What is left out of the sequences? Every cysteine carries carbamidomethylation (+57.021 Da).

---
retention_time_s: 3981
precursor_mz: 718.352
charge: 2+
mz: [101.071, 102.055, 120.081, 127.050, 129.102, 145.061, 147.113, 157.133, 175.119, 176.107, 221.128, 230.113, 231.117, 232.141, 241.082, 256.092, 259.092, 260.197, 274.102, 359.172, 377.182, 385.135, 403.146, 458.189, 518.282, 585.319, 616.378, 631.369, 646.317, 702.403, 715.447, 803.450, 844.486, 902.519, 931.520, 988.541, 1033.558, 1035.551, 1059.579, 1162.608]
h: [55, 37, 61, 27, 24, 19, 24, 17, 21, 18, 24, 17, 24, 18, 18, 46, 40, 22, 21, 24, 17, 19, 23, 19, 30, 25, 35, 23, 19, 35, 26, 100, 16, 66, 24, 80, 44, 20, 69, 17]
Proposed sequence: GSEEMVTAIEEIK [99%]
Mods: none
Elemental formula: C60H102N14O24S
Calculated mass: 1434.6912 Da
Organism: Myxococcus xanthus
Measured neutral mass: 1434.689 Da
Residues whose order the peaks leave open: G1-S2
Ion assignments: 803.450 y7 | 902.519 y8 | 256.092 b3-H2O | 1033.558 y9 | 259.092 internal EE | 102.055 imm. E | 702.403 y6 | 518.282 y4 | 127.050 b2-H2O | 129.102 y1-H2O | 147.113 y1 | 231.117 internal MV | 403.146 b4 | 631.369 y5 | 260.197 y2 | 274.102 b3 | 145.061 b2 | 385.135 b4-H2O | 241.082 internal EE-H2O | 1162.608 y10

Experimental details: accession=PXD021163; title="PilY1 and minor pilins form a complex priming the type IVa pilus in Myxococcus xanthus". Origin (species): Myxococcus xanthus DK 1622. The study asks how PilY1 and four minor pilins contribute to type IVa pilus extension in Myxococcus xanthus. Label-free proteomics was used on whole-cell extracts of cells grown on CTT agar and on pull-downs of tagged PilY1.3 or PilW3 against tagged GFP controls, to find interaction partners within the pilus machine. Experimental condition: strain: DK1622 derivative. Cleaved with trypsin. The peptides were measured on Q Exactive.